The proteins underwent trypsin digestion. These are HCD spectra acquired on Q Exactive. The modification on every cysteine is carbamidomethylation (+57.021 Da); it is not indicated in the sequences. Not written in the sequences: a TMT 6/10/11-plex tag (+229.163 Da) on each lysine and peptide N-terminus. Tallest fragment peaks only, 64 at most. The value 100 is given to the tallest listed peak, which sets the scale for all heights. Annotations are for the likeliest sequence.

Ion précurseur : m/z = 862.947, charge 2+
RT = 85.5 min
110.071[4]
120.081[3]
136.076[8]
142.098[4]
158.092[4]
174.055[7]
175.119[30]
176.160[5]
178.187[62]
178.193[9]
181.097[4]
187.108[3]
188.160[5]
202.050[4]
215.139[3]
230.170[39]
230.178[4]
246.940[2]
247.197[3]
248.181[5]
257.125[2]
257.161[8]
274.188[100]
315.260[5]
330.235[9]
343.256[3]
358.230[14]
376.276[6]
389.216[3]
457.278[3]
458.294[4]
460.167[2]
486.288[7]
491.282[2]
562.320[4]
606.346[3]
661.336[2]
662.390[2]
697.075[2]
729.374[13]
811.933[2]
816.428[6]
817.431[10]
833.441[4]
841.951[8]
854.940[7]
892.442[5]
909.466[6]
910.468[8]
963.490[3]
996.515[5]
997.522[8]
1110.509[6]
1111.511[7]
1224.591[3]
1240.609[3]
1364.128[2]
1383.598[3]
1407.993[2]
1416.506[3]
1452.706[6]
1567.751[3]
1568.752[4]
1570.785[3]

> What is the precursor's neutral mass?
In daltons, 1723.879, from (m/z − 1.00728) × 2.

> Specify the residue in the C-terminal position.
Arginine (R)

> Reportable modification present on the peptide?
Yes, it bears dioxidation on W6.

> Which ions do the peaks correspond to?
136.076 Y immonium | 158.092 y(1)-NH3 | 175.119 y(1) | 230.170 intact tag | 257.125 internal QQ | 257.161 y(2)-NH3 | 274.188 y(2) | 330.235 a(1) | 358.230 b(1) | 389.216 y(3) | 458.294 a(2) | 486.288 b(2) | 729.374 b(4) | 816.428 y(6)-NH3 | 892.442 b(5) | 996.515 y(7) | 1110.509 b(6) | 1111.511 b(6) isotope

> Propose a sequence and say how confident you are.
QQQDYW(diox)LIDVR
P(correct): 90%

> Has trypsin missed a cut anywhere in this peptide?
None.

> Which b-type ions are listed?
b1, b2, b4, b5 and b6.

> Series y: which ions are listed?
y1, y2, y3 and y7.

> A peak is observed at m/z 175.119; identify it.
m/z 175.119 represents y(1), namely the last residue (R), charge 1+.